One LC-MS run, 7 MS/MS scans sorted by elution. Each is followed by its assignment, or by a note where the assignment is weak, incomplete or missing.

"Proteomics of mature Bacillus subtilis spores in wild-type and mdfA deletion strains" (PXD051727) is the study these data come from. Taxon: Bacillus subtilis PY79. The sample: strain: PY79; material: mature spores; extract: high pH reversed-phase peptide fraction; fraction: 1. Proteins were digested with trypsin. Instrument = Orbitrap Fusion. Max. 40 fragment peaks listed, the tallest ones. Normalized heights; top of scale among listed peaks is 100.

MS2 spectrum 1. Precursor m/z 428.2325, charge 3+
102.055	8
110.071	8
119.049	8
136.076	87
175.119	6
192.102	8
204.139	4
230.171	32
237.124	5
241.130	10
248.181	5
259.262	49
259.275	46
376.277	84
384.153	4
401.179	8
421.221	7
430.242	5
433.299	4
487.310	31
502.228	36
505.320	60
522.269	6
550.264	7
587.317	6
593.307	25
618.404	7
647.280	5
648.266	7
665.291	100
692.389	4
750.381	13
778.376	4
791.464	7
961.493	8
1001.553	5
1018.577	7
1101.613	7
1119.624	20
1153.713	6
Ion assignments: 376.28 [y1+ +K[TMT6plex]], 505.32 [y2+ +E], 618.40 [y3+ +I], 1018.58 [y6+ +RED], 1119.62 [y7+ +T], 421.22 [b3+ +YTR], 550.26 [b4+ +E], 665.29 [b5+ +D], 778.38 [b6+ +I], 487.31 [y2-H2O+], 1001.55 [y6-NH3+], 1101.61 [y7-H2O+], 647.28 [b5-H2O+], 648.27 [b5-NH3+], 237.12 [a2+], 522.27 [a4+], 750.38 [a6+], 401.18 [internal RED], 502.23 [internal TRED], 102.06 [immonium E], 136.08 [immonium Y], 230.17 [intact tag]
Possible peptides:
1) YTREDIEK[TMT6plex] [99%]

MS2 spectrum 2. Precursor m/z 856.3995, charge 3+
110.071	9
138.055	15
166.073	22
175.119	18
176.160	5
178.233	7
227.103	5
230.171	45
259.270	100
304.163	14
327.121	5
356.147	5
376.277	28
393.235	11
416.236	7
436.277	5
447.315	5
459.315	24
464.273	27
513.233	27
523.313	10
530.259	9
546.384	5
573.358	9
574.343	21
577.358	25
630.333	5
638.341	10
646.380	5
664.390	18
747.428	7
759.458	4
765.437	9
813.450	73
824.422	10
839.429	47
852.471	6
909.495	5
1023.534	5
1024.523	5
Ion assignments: 376.28 [y1+ +K[TMT6plex]], 523.31 [y2+ +M[Oxidation]], 638.34 [y3+ +N[Deamidated]], 393.24 [b1+ +[TMT6plex]-Y], 464.27 [b2+ +A], 577.36 [b3+ +I], 664.39 [b4+ +S], 765.44 [b5+ +T], 852.47 [b6+ +S], 909.50 [b7+ +G], 1023.53 [b8+ +N], 459.32 [y2-CH4SO+], 574.34 [y3-CH4SO+], 646.38 [b4-H2O+], 747.43 [b5-H2O+], 436.28 [a2+], 230.17 [intact tag]
Possible peptides:
1) [TMT6plex]-YAISTSGNSDSSN[Deamidated]GGDSVN[Deamidated]M[Oxidation]K[TMT6plex] [75%]
2) [TMT6plex]-YAISTSGN[Deamidated]SDSSNGGDSVN[Deamidated]M[Oxidation]K[TMT6plex] [10%]

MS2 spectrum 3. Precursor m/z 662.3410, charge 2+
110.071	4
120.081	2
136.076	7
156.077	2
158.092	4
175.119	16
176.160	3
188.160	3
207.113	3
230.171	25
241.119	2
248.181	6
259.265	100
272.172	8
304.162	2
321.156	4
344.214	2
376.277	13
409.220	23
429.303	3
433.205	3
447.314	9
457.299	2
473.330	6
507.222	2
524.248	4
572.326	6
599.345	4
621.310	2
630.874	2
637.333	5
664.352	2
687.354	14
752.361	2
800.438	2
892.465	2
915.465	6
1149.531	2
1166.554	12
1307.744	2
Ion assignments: 175.12 [y1+ +R], 409.22 [y3+ +AY], 524.25 [y4+ +N[Deamidated]], 637.33 [y5+ +L], 752.36 [y6+ +D], 344.21 [b2+ +[TMT6plex]-GG], 457.30 [b3+ +I], 572.33 [b4+ +D], 687.35 [b5+ +D], 800.44 [b6+ +L], 915.47 [b7+ +N[Deamidated]], 158.09 [y1-NH3+], 321.16 [y2-NH3+], 507.22 [y4-NH3+], 429.30 [a3+], 136.08 [immonium Y], 230.17 [intact tag]
Possible peptides:
1) [TMT6plex]-GGIDDLN[Deamidated]AYR [99%]

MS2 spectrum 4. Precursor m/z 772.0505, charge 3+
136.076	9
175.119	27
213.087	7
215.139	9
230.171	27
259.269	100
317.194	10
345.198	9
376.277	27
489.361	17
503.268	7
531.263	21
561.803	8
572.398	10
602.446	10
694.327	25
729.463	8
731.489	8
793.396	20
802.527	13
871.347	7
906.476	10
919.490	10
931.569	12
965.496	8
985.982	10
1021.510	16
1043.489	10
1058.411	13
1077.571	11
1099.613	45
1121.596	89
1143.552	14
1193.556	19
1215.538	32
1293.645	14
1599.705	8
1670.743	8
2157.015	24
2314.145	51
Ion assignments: 175.12 [y1+ +R], 317.19 [y3+ +AA], 1099.61 [y11+], 1293.65 [y13+ +GD[Cation:Na]], 345.20 [b1+ +[TMT6plex]-D], 531.26 [b3+ +GE], 694.33 [b4+ +Y], 793.40 [b5+ +V], 906.48 [b6+ +L], 1021.51 [b7+ +D], 1215.54 [b9+ +GD[Cation:Na]], 1599.71 [b13+], 1670.74 [b14+ +A], 503.27 [a3+], 2314.15 [prec+], 136.08 [immonium Y], 230.17 [intact tag]
Possible peptides:
1) [TMT6plex]-DGEYVLDGDPTEGALLTAAR with a sodium ion in place of a proton (+21.982 Da); the site is not settled [90%]

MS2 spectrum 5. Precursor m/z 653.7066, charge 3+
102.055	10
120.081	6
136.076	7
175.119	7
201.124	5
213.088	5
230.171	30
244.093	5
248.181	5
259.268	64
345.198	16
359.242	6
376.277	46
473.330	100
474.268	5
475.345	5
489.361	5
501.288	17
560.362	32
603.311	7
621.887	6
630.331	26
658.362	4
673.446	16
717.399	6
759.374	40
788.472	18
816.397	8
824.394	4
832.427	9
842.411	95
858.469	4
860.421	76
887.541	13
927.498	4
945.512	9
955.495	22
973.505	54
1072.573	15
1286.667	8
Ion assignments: 376.28 [y1+ +K[TMT6plex]], 473.33 [y2+ +P], 560.36 [y3+ +S], 673.45 [y4+ +L], 788.47 [y5+ +D], 887.54 [y6+ +V], 345.20 [b1+ +[TMT6plex]-N[Deamidated]], 501.29 [b3+ +GV], 630.33 [b4+ +E], 759.37 [b5+ +E], 860.42 [b6+ +T], 973.51 [b7+ +L], 1072.57 [b8+ +V], 1286.67 [b10+ +VD], 842.41 [b6-H2O+], 955.50 [b7-H2O+], 832.43 [a6+], 945.51 [a7+], 201.12 [internal LS], 102.06 [immonium E], 230.17 [intact tag]
Possible peptides:
1) [TMT6plex]-N[Deamidated]GVEETLVVDLSPK[TMT6plex] [99%]

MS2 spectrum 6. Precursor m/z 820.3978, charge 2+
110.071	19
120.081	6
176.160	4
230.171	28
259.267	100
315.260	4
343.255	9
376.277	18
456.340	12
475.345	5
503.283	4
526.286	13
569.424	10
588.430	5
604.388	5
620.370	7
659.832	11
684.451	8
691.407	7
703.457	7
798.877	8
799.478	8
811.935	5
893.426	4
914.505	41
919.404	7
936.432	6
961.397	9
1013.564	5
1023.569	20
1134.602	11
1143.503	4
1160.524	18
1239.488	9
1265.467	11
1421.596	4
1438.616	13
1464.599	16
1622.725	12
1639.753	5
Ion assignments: 343.26 [b1+ +[TMT6plex]-I], 456.34 [b2+ +L], 569.42 [b3+ +I], 684.45 [b4+ +N[Deamidated]], 799.48 [b5+ +D], 914.51 [b6+ +D], 526.29 [b7++ +H], 1134.60 [b8-CH4SO+], 315.26 [a1+], 110.07 [immonium H], 120.08 [immonium F], 230.17 [intact tag]
Possible peptides:
1) [TMT6plex]-ILIN[Deamidated]DDHM[Oxidation]FFE [99%]

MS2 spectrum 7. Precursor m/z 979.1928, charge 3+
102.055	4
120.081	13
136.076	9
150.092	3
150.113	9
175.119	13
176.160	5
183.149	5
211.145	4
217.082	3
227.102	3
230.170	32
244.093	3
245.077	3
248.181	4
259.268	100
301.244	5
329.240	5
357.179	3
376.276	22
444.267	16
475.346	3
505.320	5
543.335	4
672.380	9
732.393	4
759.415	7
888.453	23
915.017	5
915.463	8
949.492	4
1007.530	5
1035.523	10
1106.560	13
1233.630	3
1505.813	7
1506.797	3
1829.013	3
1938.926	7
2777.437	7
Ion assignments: 175.12 [y1+ +R], 732.39 [y6+], 1505.81 [y11+], 1829.01 [y14+ +PII], 915.02 [y14++], 329.24 [b1+ +[TMT6plex]-V], 444.27 [b2+ +D], 543.34 [b3+ +V], 672.38 [b4+ +E], 759.42 [b5+ +S], 888.45 [b6+ +E], 1035.52 [b7+ +F], 1106.56 [b8+ +A], 301.24 [a1+], 1007.53 [a7+], 102.06 [immonium E], 120.08 [immonium F], 230.17 [intact tag]
Possible peptides:
1) [TMT6plex]-VDVESEFAPIIGTEK[TMT6plex]Q[Deamidated]SEELVR picked at isotope +1 [90%]